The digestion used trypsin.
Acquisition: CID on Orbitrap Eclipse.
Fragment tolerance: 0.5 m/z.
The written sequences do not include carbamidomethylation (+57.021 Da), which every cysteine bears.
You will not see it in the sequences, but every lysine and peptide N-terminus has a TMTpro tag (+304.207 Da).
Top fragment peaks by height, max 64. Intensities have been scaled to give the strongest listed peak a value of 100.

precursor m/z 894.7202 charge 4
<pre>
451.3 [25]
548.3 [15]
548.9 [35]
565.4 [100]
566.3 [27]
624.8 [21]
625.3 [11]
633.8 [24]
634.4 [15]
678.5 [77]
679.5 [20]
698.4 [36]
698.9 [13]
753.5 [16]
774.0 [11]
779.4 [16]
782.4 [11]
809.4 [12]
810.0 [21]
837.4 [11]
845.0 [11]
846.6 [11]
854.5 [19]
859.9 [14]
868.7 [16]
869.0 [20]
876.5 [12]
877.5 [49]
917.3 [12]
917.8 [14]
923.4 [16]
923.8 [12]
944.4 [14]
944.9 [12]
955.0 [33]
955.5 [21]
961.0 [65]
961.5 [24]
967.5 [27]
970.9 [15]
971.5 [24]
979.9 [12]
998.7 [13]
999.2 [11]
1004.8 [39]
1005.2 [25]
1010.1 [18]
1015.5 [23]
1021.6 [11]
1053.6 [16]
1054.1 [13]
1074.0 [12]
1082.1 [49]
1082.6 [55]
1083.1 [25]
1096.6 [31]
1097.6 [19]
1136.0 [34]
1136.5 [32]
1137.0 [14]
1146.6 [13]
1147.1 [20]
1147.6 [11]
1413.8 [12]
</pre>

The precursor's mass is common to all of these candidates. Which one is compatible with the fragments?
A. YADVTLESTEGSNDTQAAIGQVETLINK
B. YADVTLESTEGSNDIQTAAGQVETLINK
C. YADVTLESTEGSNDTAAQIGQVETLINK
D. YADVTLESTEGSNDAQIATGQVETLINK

Answer: C
Compare the matched b and y ions: 15 for A, 14 for B, 17 for C and 15 for D.

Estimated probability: 0.99
Assigned peaks:
- y1, 451.3
- y2, 565.4
- y3, 678.5
- y6, 1021.6
- y11^2+, 774.0
- y13^2+, 845.0
- y16^2+, 1010.1
- y17^2+, 1053.6
- y18^2+, 1082.6
- y19^2+, 1147.1
- b4, 753.5
- b5, 854.5
- b7, 1096.6
- b7^2+, 548.9
- b10, 1413.8
- b16^2+, 979.9
- b17^2+, 1015.5
- b19^2+, 1136.0
- b16-H2O^2+, 970.9
- y2 isotope, 566.3
- y3 isotope, 679.5
- b7 isotope, 1097.6